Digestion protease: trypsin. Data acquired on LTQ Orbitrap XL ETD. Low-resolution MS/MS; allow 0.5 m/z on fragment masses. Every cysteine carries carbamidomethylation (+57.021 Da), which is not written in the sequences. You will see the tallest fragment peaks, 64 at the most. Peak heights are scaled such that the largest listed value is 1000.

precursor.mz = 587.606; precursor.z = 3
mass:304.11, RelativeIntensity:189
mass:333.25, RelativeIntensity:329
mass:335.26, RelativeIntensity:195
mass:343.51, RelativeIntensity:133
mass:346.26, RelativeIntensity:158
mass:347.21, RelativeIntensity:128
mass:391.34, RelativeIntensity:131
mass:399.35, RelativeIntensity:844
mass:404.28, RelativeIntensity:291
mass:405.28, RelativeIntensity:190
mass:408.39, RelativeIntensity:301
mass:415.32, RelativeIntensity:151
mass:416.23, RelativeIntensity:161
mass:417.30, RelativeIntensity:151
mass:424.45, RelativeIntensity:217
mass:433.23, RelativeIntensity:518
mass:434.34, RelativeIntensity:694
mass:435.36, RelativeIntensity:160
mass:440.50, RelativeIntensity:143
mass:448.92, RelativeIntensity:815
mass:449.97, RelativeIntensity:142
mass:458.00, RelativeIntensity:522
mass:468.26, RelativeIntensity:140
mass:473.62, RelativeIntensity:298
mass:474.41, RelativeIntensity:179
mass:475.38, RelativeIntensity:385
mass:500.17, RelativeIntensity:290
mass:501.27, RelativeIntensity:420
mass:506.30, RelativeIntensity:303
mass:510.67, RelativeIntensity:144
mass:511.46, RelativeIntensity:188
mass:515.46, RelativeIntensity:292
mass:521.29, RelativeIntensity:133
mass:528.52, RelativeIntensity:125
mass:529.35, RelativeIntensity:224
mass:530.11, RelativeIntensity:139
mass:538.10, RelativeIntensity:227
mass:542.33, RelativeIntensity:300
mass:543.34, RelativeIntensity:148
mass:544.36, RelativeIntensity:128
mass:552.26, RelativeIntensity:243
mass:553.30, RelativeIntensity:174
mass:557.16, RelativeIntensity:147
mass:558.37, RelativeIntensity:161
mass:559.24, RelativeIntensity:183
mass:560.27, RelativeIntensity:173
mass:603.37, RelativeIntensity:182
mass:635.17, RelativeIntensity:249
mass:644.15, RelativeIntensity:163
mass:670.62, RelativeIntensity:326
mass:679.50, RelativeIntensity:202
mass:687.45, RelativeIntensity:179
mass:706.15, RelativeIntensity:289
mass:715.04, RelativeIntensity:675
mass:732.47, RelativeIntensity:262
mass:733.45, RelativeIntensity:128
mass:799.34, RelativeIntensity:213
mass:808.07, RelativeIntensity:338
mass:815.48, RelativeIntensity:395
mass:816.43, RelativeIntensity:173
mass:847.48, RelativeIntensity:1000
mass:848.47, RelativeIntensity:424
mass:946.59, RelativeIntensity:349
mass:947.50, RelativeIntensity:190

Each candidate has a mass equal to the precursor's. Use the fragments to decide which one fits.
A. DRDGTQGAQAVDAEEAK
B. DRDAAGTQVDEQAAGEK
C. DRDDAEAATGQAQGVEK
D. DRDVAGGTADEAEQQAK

DRDAAGTQVDEQAAGEK, candidate B. Matched b and y fragment ions: 5 for A, 20 for B, 8 for C and 8 for D.

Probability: 99%
Marked peaks: y8 = 847.48, b9-H2O++ = 448.92, b14++ = 715.04, b9++ = 458.00, y8 isotope = 848.47, b8 = 815.48, y5 = 475.38, y9 = 946.59, b16++ = 808.07, y3 = 333.25, b8++ = 408.39, b10++ = 515.46, y4 = 404.28, y7 = 732.47, y10++ = 538.10, b5 = 529.35, y8++ = 424.45, y9 isotope = 947.50, y6 = 603.37, b7 = 687.45, b8 isotope = 816.43, a6 = 558.37, y7 isotope = 733.45